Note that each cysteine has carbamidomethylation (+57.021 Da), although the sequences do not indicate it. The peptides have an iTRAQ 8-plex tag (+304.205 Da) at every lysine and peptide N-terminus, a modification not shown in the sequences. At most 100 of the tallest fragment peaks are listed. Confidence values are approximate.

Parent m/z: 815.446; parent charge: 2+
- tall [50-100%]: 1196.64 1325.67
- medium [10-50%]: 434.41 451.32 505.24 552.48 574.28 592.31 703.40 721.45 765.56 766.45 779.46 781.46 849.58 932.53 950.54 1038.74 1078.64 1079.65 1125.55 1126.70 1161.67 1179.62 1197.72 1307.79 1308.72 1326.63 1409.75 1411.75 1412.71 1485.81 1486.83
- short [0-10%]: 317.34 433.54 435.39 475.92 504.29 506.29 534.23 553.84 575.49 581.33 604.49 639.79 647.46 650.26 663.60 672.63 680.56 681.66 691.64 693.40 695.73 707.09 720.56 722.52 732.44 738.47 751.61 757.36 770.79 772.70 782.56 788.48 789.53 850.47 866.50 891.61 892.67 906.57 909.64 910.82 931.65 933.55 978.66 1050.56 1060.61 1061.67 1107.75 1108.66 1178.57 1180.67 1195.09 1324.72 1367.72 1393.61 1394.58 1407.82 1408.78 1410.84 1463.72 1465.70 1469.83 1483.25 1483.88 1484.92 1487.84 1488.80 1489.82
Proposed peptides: {"EASEQTQTK": 0.99}
Mods: only the fixed ones; Theoretical neutral mass: 1628.8831 Da; Precursor neutral mass: 1628.877 Da; Stretches of unproven order: none
Fragment ions: 1196.64 -> y8, 721.45 -> b4, 434.41 -> b1, 849.58 -> b5, 1179.62 -> b8, 1197.72 -> y8 13C, 1125.55 -> y7, 505.24 -> b2, 552.48 -> y2, 1078.64 -> b7, 451.32 -> y1, 1126.70 -> y7 13C, 781.46 -> y4, 592.31 -> b3, 1079.65 -> b7 13C, 574.28 -> b3-H2O, 1038.74 -> y6, 1161.67 -> b8-H2O, 932.53 -> b6-H2O, 950.54 -> b6, 703.40 -> b4-H2O, 909.64 -> y5, 1178.57 -> y8-H2O, 1060.61 -> b7-H2O, 680.56 -> y3, 850.47 -> b5 13C, 891.61 -> y5-H2O, 1050.56 -> a7, 506.29 -> b2 13C, 722.52 -> b4 13C, 1107.75 -> y7-H2O, 693.40 -> a4, 782.56 -> y4 13C, 1180.67 -> b8 13C, 910.82 -> y5 13C, 435.39 -> b1 13C

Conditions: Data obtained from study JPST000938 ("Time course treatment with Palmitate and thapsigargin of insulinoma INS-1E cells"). Sample species: Rattus rattus. Sample details: material: INS-1E insulinoma cells; strain: INS-1E. The protein sample was treated with trypsin for digestion. The instrument was LTQ Orbitrap Velos, and the fragmentation method was CID. Low-resolution MS/MS; allow 0.5 m/z on fragment masses.